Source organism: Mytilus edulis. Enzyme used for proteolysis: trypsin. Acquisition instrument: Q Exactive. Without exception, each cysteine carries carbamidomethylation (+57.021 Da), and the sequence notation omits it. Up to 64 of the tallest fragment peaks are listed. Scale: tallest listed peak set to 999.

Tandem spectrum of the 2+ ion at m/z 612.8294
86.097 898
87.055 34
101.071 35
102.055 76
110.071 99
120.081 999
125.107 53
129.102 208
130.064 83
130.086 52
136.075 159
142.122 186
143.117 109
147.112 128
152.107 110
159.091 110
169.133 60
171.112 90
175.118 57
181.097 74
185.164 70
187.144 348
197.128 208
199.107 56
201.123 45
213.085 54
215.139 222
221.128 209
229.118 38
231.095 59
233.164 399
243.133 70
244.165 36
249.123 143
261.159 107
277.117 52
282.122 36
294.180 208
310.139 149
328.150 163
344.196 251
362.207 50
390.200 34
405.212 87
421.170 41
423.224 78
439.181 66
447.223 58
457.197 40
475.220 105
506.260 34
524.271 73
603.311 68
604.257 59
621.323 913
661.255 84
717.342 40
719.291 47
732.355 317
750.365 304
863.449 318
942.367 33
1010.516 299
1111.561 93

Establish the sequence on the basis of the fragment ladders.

The precursor's neutral mass is 1223.644 Da, given m/z 612.8294 and charge 2+.

y ions: C-terminus first, starting mass water plus a proton (19.018):
y1 147.112: +128.094 = K
y2 294.180: +147.068 = F
y3 423.224: +129.044 = E
y4 524.271: +101.047 = T
y5 621.323: +97.052 = P
y6 750.365: +129.042 = E
y7 863.449: +113.084 = L/I
y8 1010.516: +147.067 = F
y9 1111.561: +101.045 = T
The gap from the last y ion to the whole peptide (MH+) is 113.09, which corresponds to L/I

b ladder as read from the N-terminus, with a proton (1.007) as the base:
b2 215.139: +214.132 = a gap consistent with L/I + T
b3 362.207: +147.068 = F

LTFIEPTEFK, calculated mass 1223.644 Da, is the peptide that was matched. Note that the steps do not separate L from I.

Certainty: 99%
Assignments:
147.112 → y1+
294.180 → y2+
423.224 → y3+
524.271 → y4+
621.323 → y5+
750.365 → y6+
863.449 → y7+
1010.516 → y8+
1111.561 → y9+
215.139 → b2+
362.207 → b3+
129.102 → y1-H2O+
130.086 → y1-NH3+
405.212 → y3-H2O+
506.260 → y4-H2O+
603.311 → y5-H2O+
732.355 → y6-H2O+
197.128 → b2-H2O+
344.196 → b3-H2O+
187.144 → a2+
171.112 → PT-CO internal
181.097 → PT-H2O internal
199.107 → PT internal
213.085 → TE-H2O internal
221.128 → TF-CO internal
231.095 → TE internal
233.164 → FI-CO internal
243.133 → IE internal
249.123 → TF internal
261.159 → FI internal
277.117 → EF internal
310.139 → EPT-H2O internal
328.150 → EPT internal
390.200 → FIE internal
475.220 → PTEF internal
86.097 → imm L/I
102.055 → imm E
120.081 → imm F